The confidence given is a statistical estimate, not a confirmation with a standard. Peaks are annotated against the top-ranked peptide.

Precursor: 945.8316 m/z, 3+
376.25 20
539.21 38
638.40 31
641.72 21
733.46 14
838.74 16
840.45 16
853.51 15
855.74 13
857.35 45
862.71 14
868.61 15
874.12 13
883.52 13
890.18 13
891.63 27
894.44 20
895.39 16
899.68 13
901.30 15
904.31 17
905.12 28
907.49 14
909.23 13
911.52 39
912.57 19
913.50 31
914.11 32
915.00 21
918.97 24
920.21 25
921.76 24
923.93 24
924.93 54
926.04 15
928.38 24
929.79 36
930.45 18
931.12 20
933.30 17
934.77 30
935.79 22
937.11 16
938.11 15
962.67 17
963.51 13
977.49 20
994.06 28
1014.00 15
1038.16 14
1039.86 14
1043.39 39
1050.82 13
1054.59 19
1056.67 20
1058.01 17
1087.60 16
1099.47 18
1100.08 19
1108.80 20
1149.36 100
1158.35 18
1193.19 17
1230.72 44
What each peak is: 376.25 (y(1) +K(+229.16)); 539.21 (y(2) +Y); 638.40 (y(3) +V); 911.52 (y(5) +C(+57.02)L); 862.71 (y(12)^2); 853.51 (b(6)); 857.35 (b(13)^2); 913.50 (b(14)^2 +L); 1043.39 (b(16)^2 +VC(+57.02)); 1099.47 (b(17)^2 +L); 1149.36 (b(18)^2 +V); 1230.72 (b(19)^2 +Y); 912.57 (y(5) 13C)
Putative peptide: (+229.16)-HSDGNLC(+57.02)VK(+42.01)VTDDLVC(+57.02)LVYK(+229.16)
Assignment confidence: 0.99
Runners-up: none in contention
Modifications: a TMT 6/10/11-plex tag on the N-terminus, carbamidomethylation on C7, acetylation on K9, carbamidomethylation on C16 and a TMT 6/10/11-plex tag on K20 | Monoisotopic mass: 2834.4712 Da | Share of listed intensity explained: 31% | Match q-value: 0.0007 | Protein: Signal recognition particle 9 kDa protein (SRP9, P49458) | Protein's organism: Homo sapiens | Observed mass: 2834.473 Da | Residues whose order the peaks leave open: H1-L6, C7-V8, K9-D13

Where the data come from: The sample was sourced from Homo sapiens. Sample conditions: material: cells; health: high grade serous ovarian cancer; extract: acetyl-lysine peptide enrichment (acetylome); multiplexed conditions: cell line pairs (platinum-sensitive and resistant), carboplatin 8 h, 24 h or vehicle, plus bridge channel. The protein sample was treated with trypsin for digestion. Acquired on Orbitrap Fusion with CID. The fragment scans are low resolution (about ±0.5 m/z).